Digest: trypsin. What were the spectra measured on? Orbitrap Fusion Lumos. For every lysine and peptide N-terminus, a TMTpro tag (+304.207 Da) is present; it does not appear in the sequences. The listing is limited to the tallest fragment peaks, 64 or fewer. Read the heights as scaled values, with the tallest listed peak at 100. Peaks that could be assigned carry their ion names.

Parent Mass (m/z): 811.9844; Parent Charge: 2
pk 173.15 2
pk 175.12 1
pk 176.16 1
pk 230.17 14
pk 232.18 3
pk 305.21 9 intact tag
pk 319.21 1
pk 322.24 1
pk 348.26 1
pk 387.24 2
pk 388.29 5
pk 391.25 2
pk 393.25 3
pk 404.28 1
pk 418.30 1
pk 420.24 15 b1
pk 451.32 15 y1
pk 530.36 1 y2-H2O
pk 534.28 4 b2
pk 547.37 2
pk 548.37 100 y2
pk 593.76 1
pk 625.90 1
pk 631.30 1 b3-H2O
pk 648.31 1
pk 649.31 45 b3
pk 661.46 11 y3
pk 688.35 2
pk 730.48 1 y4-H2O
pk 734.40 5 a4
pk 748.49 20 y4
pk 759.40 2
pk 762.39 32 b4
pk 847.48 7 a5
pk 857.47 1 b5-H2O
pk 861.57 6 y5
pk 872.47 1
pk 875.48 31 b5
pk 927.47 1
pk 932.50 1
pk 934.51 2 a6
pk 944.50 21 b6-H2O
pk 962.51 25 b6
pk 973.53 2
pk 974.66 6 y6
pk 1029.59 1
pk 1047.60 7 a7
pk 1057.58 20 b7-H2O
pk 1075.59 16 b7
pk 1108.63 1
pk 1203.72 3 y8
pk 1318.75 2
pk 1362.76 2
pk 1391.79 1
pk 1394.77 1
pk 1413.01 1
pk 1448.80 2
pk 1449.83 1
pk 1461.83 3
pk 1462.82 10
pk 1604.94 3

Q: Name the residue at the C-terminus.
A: Lysine, K.

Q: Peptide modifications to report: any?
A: No.

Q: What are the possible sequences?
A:
#1 DNDLISLPK (confidence 0.99)